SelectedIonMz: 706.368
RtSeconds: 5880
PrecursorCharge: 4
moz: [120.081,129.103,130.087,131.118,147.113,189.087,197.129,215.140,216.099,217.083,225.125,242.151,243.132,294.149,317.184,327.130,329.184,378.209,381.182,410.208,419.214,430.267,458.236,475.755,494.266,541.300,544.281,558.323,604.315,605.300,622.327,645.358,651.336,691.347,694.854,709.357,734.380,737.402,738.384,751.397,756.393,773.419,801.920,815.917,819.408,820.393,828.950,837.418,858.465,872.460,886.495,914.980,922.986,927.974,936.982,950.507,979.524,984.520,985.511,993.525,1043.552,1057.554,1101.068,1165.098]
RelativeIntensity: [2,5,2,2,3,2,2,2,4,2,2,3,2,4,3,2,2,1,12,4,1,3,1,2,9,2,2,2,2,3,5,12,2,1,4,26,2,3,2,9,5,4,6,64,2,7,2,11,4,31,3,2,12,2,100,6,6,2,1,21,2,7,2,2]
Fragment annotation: 129.103 -> y1-H2O, 130.087 -> y1-NH3, 147.113 -> y1, 189.087 -> a2, 216.099 -> int QS, 217.083 -> b2, 242.151 -> int LQ, 294.149 -> y2, 317.184 -> y3-CH4SO, 329.184 -> int LQS, 381.182 -> y3, 410.208 -> y7-H2O++, 419.214 -> y7++, 430.267 -> y4-CH4SO, 475.755 -> y8++, 494.266 -> y4, 544.281 -> b14+++, 558.323 -> y5-CH4SO, 604.315 -> y5-H2O, 605.300 -> y5-NH3, 622.327 -> y5, 645.358 -> y6-CH4SO, 691.347 -> y6-H2O, 694.854 -> b12++, 709.357 -> y6, 734.380 -> b19+++, 751.397 -> b13++, 773.419 -> y7-CH4SO, 815.917 -> b14++, 819.408 -> y7-H2O, 820.393 -> y7-NH3, 837.418 -> y7, 872.460 -> b15++, 927.974 -> b16-H2O++, 936.982 -> b16++, 950.507 -> y8, 984.520 -> b17-H2O++, 993.525 -> b17++, 1057.554 -> b18++, 1101.068 -> b19++, 1165.098 -> b20++
Top hit: SEISELRRTMQGLEIELQSQLSM(ox)K
Chance of being right: 99%
Could also be: none found
Formula: C117H204N34O42S2
Theoretical neutral mass: 2821.4314 Da
Explained intensity: 85%
Backbone bonds with an ion: 13 of 23
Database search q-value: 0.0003
Protein: Keratin, type I cytoskeletal 19-like (LOC110074850, A0ABM5GRU0)
Species: Pogona vitticeps
Measured neutral mass: 2821.443 Da
Residues whose order the peaks leave open: S1-E2, I3-G12

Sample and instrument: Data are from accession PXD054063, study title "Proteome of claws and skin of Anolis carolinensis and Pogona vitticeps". Organisms in this study: Anolis carolinensis and Pogona vitticeps. Conditions of this sample: material: back skin. Digested with trypsin. Fragmentation by HCD; spectra measured on Orbitrap Exploris 480.